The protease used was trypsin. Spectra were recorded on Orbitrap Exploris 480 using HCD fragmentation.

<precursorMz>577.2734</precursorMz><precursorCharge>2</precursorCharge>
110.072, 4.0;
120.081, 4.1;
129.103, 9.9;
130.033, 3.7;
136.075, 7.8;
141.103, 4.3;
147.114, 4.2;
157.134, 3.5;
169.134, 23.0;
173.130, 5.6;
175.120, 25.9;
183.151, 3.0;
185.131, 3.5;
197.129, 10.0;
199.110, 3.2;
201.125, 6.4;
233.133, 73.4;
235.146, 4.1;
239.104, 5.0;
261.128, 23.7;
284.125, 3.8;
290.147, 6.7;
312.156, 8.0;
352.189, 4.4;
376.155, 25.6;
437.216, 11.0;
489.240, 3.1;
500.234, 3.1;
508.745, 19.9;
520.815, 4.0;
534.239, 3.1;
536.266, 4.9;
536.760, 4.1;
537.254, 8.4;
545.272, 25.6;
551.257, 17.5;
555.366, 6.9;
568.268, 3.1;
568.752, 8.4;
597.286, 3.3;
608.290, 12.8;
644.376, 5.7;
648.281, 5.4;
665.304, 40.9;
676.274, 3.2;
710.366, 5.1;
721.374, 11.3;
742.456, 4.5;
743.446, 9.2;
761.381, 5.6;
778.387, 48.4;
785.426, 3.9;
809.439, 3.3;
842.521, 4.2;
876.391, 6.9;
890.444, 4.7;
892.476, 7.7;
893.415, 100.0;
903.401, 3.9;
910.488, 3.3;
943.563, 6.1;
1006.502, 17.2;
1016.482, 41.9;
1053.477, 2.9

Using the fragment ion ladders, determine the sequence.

The precursor has m/z 577.2734 and charge 2+, which gives a neutral mass of 1152.532 Da.

In the y series, reading runs from the C-terminus and begins at water plus a proton (19.018):
y1 175.120: +156.102 = R
y2 290.147: +115.027 = D
y3 437.216: +147.069 = F
y4 551.257: +114.041 = N
y5 665.304: +114.047 = N
y6 778.387: +113.083 = L/I
y7 893.415: +115.028 = D
y8 1006.502: +113.087 = L/I
Step from the final y ion to the whole peptide (MH+): 147.04 = M(+15.99)

b series, read from the N-terminus, beginning at a proton (1.007):
b2 261.128: +260.121 = maybe L/I + M(+15.99), or P + Y; order not shown
b3 376.155: +115.027 = D
b4 489.240: +113.085 = L/I

Spectrum assigned to M(ox)LDLNNFDR (calc. 1152.523 Da). Note that the steps do not separate L from I.

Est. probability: 99%
Marked peaks:
mz,ion
175.120,y1 +R
290.147,y2 +D
437.216,y3 +F
551.257,y4 +N
665.304,y5 +N
778.387,y6 +L
893.415,y7 +D
1006.502,y8 +L
261.128,b2 +M(ox)L
376.155,b3 +D
489.240,b4 +L
648.281,y5-NH3
876.391,y7-NH3
197.129,b2-CH4SO
312.156,b3-CH4SO
233.133,a2
545.272,parent-CH4SO++
568.268,parent-H2O++
120.081,imm(F)